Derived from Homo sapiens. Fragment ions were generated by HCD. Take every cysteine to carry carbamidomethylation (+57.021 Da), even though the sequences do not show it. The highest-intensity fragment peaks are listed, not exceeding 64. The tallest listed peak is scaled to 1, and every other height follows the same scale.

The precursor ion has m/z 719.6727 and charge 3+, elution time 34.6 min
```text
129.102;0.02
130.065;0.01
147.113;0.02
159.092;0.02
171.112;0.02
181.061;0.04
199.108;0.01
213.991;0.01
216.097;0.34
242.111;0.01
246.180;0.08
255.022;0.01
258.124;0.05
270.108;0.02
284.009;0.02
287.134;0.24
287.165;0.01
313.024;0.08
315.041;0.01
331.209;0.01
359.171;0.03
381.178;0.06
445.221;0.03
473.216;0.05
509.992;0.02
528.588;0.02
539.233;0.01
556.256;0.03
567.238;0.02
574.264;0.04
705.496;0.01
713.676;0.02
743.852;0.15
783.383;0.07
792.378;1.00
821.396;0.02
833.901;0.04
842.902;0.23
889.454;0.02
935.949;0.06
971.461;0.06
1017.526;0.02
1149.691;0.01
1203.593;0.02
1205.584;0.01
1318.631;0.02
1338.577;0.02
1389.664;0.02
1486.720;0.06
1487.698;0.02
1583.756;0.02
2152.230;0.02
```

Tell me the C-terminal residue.
The residue is lysine (K).

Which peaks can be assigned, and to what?
129.102 is y1-H2O | 147.113 is y1 | 159.092 is imm W | 171.112 is internal-TP-CO | 199.108 is internal-TP | 216.097 is b2 | 246.180 is y2 | 258.124 is internal-AW | 270.108 is b3-NH3 | 287.134 is b3 | 359.171 is internal-AWT | 381.178 is internal-PPAD | 445.221 is a4 | 473.216 is b4 | 556.256 is b5-H2O | 567.238 is internal-PPADGE | 574.264 is b5 | 713.676 is precursor-H2O 3+ | 743.852 is y15 2+ | 783.383 is y16-H2O 2+ | 792.378 is y16 2+ | 821.396 is b8-H2O | 833.901 is y17-H2O 2+ | 842.902 is y17 2+ | 889.454 is y8 | 935.949 is y18 2+ | 971.461 is y19 2+ | 1017.526 is y10 | 1203.593 is y12 | 1318.631 is y13 | 1389.664 is y14 | 1486.720 is y15 | 1583.756 is y16

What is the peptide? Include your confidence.
SQAWTPPADGEGAGKEEAEVK
How sure: 99%

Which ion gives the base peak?
The ion y16 2+ accounts for m/z 792.378: the last 16 residues (PPADGEGAGKEEAEVK), charge 2+.

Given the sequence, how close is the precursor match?
By calculation the m/z is 719.6747, which means an error of -2.7 ppm.

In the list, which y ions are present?
y1, y2, y8, y10, y12, y13, y14, y15, y16, y17, y18 and y19.